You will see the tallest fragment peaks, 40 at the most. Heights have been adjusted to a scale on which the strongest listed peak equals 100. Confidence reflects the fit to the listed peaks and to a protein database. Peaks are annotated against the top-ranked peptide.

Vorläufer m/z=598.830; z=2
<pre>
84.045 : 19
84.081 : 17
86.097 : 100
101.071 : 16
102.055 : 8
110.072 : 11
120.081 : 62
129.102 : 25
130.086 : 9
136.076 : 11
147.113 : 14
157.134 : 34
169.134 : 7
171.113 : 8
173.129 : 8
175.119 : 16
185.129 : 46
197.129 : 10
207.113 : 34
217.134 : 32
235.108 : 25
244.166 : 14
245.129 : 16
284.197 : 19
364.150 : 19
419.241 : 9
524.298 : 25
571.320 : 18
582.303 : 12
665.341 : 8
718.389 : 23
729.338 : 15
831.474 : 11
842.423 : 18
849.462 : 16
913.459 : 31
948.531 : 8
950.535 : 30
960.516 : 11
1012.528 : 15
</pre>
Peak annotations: 175.119 is y(1) +R; 419.241 is y(3) +PF; 582.303 is y(4) +Y; 729.338 is y(5) +M[Oxidation]; 842.423 is y(6) +L; 913.459 is y(7) +A; 1012.528 is y(8) +V; 185.129 is b(2) +AL; 284.197 is b(3) +V; 665.341 is y(5)-CH4SO; 849.462 is y(7)-CH4SO; 948.531 is y(8)-CH4SO; 157.134 is a(2); 171.113 is int(VA); 217.134 is int(PF-CO); 245.129 is int(PF); 86.097 is L/I immonium; 120.081 is F immonium; 136.076 is Y immonium
Best match: ALVALM[Oxidation]YPFR
Match confidence: high
Mods: oxidation on M6
Chemical formula: C57H89N13O13S
Theoretical neutral mass: 1195.6424 Da
Matched intensity: 57%
Bonds covered: 7 of 9
Protein: SET domain binding factor, isoform A (Sbf, Q9VGH9)
Protein positions: 267-276
Taxon: Drosophila melanogaster
Measured neutral mass: 1195.645 Da

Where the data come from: The biological source of the sample is Drosophila melanogaster. Experimental condition: strain: S2R+; material: cells; genotype: control knockdown (lacZ dsRNA). The protein sample was treated with trypsin for digestion. Setup: Q Exactive Plus, HCD.